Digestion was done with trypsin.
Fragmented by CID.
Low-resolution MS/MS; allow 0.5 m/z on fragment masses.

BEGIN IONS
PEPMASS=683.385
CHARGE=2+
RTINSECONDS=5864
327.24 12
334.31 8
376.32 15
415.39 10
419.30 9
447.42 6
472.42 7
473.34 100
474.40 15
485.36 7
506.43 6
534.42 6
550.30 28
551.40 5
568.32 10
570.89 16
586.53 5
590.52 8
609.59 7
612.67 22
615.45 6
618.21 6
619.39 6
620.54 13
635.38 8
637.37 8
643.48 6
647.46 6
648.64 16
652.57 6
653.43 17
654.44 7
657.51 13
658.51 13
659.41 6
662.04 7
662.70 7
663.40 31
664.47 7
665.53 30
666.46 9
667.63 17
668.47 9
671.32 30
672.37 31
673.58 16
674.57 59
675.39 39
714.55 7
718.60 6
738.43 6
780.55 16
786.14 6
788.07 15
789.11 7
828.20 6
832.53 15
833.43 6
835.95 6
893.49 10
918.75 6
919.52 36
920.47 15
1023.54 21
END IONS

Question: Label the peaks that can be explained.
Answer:
- 376.32: y1 +K[TMT6plex]
- 473.34: y2 +P
- 832.53: y5 +FPD
- 919.52: y6 +S
- 334.31: b3 +IYG
- 447.42: b4 +I
- 534.42: b5 +S
- 893.49: b8 +FPD
- 663.40: b6-18
- 419.30: a4
- 653.43: a6
- 674.57: precursor-18^2
- 474.40: y2+i
- 664.47: b6-18+i
- 833.43: y5+i
- 920.47: y6+i

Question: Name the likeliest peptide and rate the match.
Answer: IYGISFPDPK[TMT6plex] [98%]

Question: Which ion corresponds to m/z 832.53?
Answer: m/z 832.53 corresponds to y5, i.e. the last 5 residues (FPDPK), charge 1+.

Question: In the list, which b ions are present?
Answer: b3, b4, b5 and b8.

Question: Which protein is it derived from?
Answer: Threonine--tRNA ligase 1, cytoplasmic (TARS1, P26639), residues 297 to 306.